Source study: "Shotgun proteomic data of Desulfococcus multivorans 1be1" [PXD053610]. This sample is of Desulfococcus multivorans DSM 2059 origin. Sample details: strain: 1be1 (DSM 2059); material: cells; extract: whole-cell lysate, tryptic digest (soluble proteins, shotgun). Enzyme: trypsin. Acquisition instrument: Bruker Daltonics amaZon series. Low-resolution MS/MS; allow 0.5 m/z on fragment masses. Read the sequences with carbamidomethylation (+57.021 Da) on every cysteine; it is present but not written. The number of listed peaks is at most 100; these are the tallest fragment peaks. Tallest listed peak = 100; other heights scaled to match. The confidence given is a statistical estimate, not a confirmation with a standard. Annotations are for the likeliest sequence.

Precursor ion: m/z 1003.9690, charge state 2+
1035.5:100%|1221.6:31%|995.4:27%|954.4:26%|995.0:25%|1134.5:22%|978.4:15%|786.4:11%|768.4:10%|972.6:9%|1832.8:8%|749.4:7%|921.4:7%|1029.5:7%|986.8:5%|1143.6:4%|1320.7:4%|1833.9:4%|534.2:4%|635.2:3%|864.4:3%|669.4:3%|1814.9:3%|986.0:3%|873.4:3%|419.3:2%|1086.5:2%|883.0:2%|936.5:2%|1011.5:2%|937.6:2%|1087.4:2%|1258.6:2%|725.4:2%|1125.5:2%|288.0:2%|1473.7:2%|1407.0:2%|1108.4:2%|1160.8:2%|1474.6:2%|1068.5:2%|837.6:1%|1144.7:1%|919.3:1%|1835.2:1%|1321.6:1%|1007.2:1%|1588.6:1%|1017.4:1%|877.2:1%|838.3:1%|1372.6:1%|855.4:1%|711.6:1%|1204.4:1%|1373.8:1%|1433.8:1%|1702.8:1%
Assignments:
1035.5 y10
1221.6 y12
954.4 b10-H2O
995.0 precursor-H2O^2
1134.5 y11
978.4 y9
786.4 b8
768.4 b8-H2O
972.6 b10
1832.8 b19
749.4 y6
921.4 y8
1029.5 b11
1143.6 b13
1320.7 y13
1833.9 b19 iso1
534.2 y4
635.2 y5
864.4 y7
669.4 b7-H2O
1814.9 b19-H2O
873.4 b9
419.3 y3
1086.5 b12
883.0 y17^2
1011.5 b11-H2O
1087.4 b12 iso1
1258.6 b14
1125.5 b13-H2O
1473.7 b16
1474.6 b16 iso1
1068.5 b12-H2O
1144.7 b13 iso1
1321.6 y13 iso1
1017.4 y10-H2O
1372.6 b15
855.4 b9-H2O
1373.8 b15 iso1
Best hit: NGAETTLVSVGGGDNTDMIR (0.98)
Modifications: none | Mass error: -7.0 ppm | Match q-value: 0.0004 | Organism: Desulfococcus multivorans | Measured neutral mass: 2005.923 Da | Residues the ladder does not order: N1-A3, E4-L7, M18-I19